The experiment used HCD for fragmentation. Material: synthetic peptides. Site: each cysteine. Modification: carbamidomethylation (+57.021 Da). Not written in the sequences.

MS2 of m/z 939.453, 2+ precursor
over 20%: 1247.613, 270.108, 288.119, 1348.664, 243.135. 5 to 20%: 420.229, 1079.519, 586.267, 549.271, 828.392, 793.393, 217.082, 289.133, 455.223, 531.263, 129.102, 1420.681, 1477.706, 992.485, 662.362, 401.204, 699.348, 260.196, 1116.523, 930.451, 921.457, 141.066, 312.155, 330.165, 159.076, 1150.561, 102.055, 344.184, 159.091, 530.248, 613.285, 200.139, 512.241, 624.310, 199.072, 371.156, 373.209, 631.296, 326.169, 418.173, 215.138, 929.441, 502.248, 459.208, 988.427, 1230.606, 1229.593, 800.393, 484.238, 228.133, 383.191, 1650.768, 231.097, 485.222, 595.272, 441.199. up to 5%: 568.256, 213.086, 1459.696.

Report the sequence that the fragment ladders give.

The precursor at m/z 939.453 with charge 2+ has a neutral mass of 1876.891 Da.

From a start of water plus a proton (19.018), the y ions read from the C-terminal end:
y2 260.196: +241.178 = possibly K + L/I (order not shown)
y3 420.229: +160.033 = C(+57.02)
y4 549.271: +129.042 = E
y5 662.362: +113.091 = L/I
y6 793.393: +131.031 = M
y7 921.457: +128.064 = Q
y8 992.485: +71.028 = A
y9 1079.519: +87.034 = S
y10 1150.561: +71.042 = A
y11 1247.613: +97.052 = P
y12 1348.664: +101.051 = T
y13 1477.706: +129.042 = E
From the last y ion to the whole peptide (MH+): 400.19 = an unread stretch

b ladder from the N-terminus, baseline proton = 1.007:
b2 159.076: +158.069 = possibly A + S, or G + T (order not shown)
b3 288.119: +129.043 = E
b4 401.204: +113.085 = L/I
b5 530.248: +129.044 = E
b6 631.296: +101.048 = T

These singly charged ions give only part of the sequence: {158.069}ELETPASAQMLEC{241.178}. L is written for L/I.

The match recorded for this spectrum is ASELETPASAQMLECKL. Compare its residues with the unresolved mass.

AS accounts for the 158.069 gap (calc. 158.069).
KL accounts for the 241.178 gap (calc. 241.179).
Calculated mass 1876.891 Da; observed 1876.891 Da.

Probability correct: 0.99
What each peak is:
  102.055 E immonium
  141.066 b2-H2O
  159.076 b2
  199.072 internal-SE-H2O
  213.086 internal-ET-H2O
  215.138 internal-EL-CO
  217.082 internal-SE
  231.097 internal-ET
  243.135 internal-EL
  260.196 y2
  270.108 b3-H2O
  288.119 b3
  289.133 internal-CK
  312.155 internal-SEL-H2O
  326.169 internal-LET-H2O
  330.165 internal-SEL
  344.184 internal-LET
  373.209 a4
  383.191 b4-H2O
  401.204 b4
  420.229 y3
  455.223 internal-PASAQ
  459.208 internal-SELE
  502.248 a5
  512.241 b5-H2O
  530.248 b5
  531.263 y4-H2O
  549.271 y4
  586.267 internal-PASAQM
  613.285 b6-H2O
  624.310 y11²⁺
  631.296 b6
  662.362 y5
  793.393 y6
  921.457 y7
  930.451 p-H2O²⁺
  992.485 y8
  1079.519 y9
  1150.561 y10
  1229.593 y11-H2O
  1230.606 y11-H2O isotope
  1247.613 y11
  1348.664 y12
  1459.696 y13-H2O
  1477.706 y13